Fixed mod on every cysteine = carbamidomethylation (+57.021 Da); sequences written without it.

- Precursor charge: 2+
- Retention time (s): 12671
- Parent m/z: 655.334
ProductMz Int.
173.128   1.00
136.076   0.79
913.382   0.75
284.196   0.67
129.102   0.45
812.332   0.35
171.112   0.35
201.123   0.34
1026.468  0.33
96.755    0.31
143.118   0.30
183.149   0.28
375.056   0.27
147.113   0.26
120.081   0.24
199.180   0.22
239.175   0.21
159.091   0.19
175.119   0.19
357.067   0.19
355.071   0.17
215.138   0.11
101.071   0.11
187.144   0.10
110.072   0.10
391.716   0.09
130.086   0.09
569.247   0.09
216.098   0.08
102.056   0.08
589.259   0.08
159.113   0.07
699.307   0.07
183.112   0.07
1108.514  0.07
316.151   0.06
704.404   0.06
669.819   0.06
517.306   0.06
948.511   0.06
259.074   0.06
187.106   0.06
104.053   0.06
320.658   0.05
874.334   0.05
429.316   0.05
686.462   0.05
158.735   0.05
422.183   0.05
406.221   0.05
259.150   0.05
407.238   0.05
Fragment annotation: 175.12 is y1+, 422.18 is y3+, 569.25 is y4+, 812.33 is y6+, 913.38 is y7+, 1026.47 is y8+, 171.11 is b2+, 284.20 is b3+, 143.12 is a2+, 102.06 is immonium E, 120.08 is immonium F
Best candidate: GLLLTNEFCSR (confidence 99%)
PTMs: only the fixed ones; Elemental formula: C56H92N16O18S; Calculated monoisotopic mass: 1308.6496 Da; Backbone bonds with an ion: 7 of 10; Observed mass: 1308.653 Da; Stretches of unproven order: G1-L2, N6-E7, C9-S10

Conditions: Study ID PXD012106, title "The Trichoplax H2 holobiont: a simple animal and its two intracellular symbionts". The sample was obtained from Trichoplax sp. H2. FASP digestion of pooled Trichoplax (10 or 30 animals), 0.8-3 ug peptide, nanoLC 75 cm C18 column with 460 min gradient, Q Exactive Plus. The sample: material: whole animals. Protein digestion was performed with trypsin. Spectra were acquired by HCD fragmentation.